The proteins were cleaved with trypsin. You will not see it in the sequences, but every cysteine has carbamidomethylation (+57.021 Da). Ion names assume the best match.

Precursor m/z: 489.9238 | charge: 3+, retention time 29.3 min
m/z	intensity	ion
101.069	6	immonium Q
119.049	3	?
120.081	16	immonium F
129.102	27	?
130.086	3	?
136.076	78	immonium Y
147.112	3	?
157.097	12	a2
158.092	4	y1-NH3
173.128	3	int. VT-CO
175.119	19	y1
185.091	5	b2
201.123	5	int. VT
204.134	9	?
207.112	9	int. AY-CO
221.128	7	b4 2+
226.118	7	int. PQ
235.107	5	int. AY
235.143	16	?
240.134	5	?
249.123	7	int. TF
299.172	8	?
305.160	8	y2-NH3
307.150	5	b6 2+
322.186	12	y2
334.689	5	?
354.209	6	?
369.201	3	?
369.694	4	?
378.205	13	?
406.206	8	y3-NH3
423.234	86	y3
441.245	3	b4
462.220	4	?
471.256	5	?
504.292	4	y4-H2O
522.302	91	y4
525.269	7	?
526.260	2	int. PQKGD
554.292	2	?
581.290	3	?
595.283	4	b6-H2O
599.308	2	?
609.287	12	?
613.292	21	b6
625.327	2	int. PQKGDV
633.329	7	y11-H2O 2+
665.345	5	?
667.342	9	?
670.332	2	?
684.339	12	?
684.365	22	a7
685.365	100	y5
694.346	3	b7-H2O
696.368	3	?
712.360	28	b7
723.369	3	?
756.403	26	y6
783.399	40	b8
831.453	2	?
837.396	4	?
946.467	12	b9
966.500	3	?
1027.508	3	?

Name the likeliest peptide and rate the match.
SPQKGDVAYVTFR (confidence 99%)

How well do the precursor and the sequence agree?
The deviation from the calculated m/z of 489.9245 is -1.5 ppm.

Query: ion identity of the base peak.
m/z 685.365 is identified as y5, representing the last 5 residues (YVTFR), charge 1+.

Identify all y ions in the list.
y1, y2, y3, y4, y5 and y6.

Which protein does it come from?
Pyrroloquinoline quinone-dependent pyranose dehydrogenase beta-propeller domain-containing protein (SMACR_09305, A0A8S8ZWW0), residues 343 to 355.